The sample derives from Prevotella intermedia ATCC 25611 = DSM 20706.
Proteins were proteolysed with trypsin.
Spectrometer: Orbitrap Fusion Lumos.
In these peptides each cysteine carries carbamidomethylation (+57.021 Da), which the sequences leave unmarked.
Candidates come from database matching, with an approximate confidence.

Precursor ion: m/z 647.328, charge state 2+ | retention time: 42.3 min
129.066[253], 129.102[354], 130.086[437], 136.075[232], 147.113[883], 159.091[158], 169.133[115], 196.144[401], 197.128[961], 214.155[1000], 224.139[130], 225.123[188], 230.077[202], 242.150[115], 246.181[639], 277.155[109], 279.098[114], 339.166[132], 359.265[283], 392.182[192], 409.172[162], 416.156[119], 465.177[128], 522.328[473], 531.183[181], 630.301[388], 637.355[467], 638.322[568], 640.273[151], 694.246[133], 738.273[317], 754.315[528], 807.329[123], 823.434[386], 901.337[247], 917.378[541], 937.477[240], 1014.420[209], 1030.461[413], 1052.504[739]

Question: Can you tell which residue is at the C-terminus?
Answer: Lysine (K).

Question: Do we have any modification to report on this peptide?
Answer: None.

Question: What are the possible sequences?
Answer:
  QIDNWDYLVK (prob. 99%)

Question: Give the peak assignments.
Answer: y1+ = 147.11 | y2+ = 246.18 | y3+ = 359.27 | y4+ = 522.33 | y5+ = 637.36 | y6+ = 823.43 | y7+ = 937.48 | y8+ = 1052.50 | b2+ = 242.15 | y1-H2O+ = 129.10 | y1-NH3+ = 130.09 | b2-H2O+ = 224.14 | b2-NH3+ = 225.12 | b3-H2O+ = 339.17 | b5-NH3+ = 640.27 | b6-H2O+ = 754.32 | b7-H2O+ = 917.38 | b8-H2O+ = 1030.46 | a2+ = 214.16 | p-H2O++ = 638.32 | int DN = 230.08 | int YL = 277.16 | int DY = 279.10 | int DYL = 392.18 | int DNW = 416.16 | int WDY = 465.18 | int DNWD = 531.18 | imm Y = 136.08 | imm W = 159.09

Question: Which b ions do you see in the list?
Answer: b2.

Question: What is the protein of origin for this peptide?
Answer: Pyruvate:ferredoxin (Flavodoxin) oxidoreductase (nifJ, A0A2M8TLQ2), residues 778 to 787 (not unique: other genes encoding it, 2).

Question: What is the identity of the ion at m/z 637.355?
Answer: The peak at m/z 637.355 is y5+: the last 5 residues (DYLVK), charge 1+.